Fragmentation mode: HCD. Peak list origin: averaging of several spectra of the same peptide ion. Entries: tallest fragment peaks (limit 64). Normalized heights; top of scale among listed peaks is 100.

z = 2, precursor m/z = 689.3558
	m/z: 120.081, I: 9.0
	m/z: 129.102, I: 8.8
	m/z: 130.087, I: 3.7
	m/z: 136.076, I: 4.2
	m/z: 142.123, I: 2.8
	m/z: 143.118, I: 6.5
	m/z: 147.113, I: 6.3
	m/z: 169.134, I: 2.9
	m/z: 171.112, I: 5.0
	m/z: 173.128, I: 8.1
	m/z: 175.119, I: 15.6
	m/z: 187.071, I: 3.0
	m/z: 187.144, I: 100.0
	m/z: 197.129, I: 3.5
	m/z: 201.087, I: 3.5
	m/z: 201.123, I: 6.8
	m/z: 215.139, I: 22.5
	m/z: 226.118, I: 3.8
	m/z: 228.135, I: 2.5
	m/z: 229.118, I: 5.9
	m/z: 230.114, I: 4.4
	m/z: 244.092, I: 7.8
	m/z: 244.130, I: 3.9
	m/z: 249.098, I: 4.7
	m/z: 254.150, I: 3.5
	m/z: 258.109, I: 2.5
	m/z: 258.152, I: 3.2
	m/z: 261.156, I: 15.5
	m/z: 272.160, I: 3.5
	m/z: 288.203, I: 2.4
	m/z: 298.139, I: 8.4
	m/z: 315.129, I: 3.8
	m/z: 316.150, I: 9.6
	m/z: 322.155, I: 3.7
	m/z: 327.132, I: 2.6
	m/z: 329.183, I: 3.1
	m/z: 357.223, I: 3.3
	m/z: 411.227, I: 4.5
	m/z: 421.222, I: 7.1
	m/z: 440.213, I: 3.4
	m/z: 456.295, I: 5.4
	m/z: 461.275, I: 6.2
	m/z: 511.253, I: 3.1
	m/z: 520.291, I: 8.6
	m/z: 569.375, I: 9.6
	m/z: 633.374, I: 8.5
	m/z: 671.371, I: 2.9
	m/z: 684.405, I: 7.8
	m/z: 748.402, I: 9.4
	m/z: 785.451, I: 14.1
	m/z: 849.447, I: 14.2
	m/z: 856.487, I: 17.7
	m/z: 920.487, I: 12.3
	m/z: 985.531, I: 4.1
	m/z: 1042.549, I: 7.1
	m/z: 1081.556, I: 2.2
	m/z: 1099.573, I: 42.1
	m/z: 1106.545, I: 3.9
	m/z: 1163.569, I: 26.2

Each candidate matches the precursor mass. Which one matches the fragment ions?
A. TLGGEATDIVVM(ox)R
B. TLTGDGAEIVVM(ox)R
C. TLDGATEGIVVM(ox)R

A (TLGGEATDIVVM(ox)R).

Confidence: confident, 99%
Marked peaks: int LG-CO 143.12 | int LG 171.11 | y1 175.12 | int GE 187.07 | a2 187.14 | b2-H2O 197.13 | int EA 201.09 | int DI-CO 201.12 | b2 215.14 | int LGG 228.14 | int DI 229.12 | int GGE 244.09 | b3-H2O 254.15 | int GEA 258.11 | y2-CH4SO 258.15 | b3 272.16 | int GGEA 315.13 | y2 322.16 | b4 329.18 | y3-CH4SO 357.22 | y3 421.22 | b5-H2O 440.21 | y4-CH4SO 456.30 | b6-H2O 511.25 | y4 520.29 | y5-CH4SO 569.38 | y5 633.37 | y6-CH4SO 684.41 | y6 748.40 | y7-CH4SO 785.45 | y7 849.45 | y8-CH4SO 856.49 | y8 920.49 | y9-CH4SO 985.53 | y10-CH4SO 1042.55 | y11-CH4SO 1099.57 | y10 1106.55 | y11 1163.57